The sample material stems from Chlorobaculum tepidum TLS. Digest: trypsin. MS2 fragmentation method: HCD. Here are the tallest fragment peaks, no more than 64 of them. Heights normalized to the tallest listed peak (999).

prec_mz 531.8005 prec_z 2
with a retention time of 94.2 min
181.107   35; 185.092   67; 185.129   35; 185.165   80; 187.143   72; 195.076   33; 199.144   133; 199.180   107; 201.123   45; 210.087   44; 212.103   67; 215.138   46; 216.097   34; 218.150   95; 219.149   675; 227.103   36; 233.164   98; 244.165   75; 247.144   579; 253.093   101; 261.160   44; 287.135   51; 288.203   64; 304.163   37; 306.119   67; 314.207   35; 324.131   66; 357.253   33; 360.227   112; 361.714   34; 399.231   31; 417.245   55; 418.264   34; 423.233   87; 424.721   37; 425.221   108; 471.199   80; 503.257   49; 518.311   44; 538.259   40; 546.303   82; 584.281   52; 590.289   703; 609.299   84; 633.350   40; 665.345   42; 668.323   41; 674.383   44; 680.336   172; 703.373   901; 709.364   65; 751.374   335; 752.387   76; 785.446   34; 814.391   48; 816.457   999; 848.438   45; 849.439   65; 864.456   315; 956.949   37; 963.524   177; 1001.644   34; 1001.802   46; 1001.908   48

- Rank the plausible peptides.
  VFIISQAER
How sure: 0.99

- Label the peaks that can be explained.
  IS internal = 201.12, SQ internal = 216.10, a2+ = 219.15, FI-CO internal = 233.16, b2+ = 247.14, FI internal = 261.16, y2-NH3+ = 287.14, y2+ = 304.16, IIS internal = 314.21, b3+ = 360.23, y4+ = 503.26, y5+ = 590.29, y6+ = 703.37, y7+ = 816.46, y8+ = 963.52
Probably co-isolated: VVIAAADTFR (2+), giving b2+ = 199.14, y3+ = 423.23, y4+ = 538.26, y5+ = 609.30, y6+ = 680.34, y7+ = 751.37, y8+ = 864.46